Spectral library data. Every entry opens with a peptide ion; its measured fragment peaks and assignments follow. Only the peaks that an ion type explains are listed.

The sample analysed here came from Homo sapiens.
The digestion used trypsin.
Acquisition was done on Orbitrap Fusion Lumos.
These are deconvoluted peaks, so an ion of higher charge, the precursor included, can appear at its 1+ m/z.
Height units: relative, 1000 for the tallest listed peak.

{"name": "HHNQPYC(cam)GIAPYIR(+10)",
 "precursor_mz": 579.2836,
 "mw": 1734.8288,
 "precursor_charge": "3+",
 "msms": [[1122.566, 105, "y9"], [994.395, 590, "b8"], [959.502, 1000, "y8"], [799.471, 882, "y7"], [777.347, 234, "b6"], [629.365, 607, "y5"], [558.328, 910, "y4"], [517.228, 704, "b4"], [307.643, 159, "b5(2+)"], [275.125, 116, "b2"], [259.118, 162, "b4(2+)"], [242.150, 115, "internal-GIA"], [185.127, 221, "y1"], [136.076, 400, "Imm-Y"], [133.043, 120, "Imm-C(cam)"], [110.072, 152, "Imm-H"]]}
Match probability: 99%

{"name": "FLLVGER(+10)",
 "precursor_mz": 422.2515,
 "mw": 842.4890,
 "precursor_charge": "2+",
 "msms": [[696.428, 110, "y6"], [583.345, 1000, "y5"], [470.261, 335, "y4"], [371.192, 156, "y3"], [261.160, 287, "b2"], [233.165, 512, "a2"], [185.128, 128, "y1"], [120.081, 597, "Imm-F"]]}
Match probability: 99%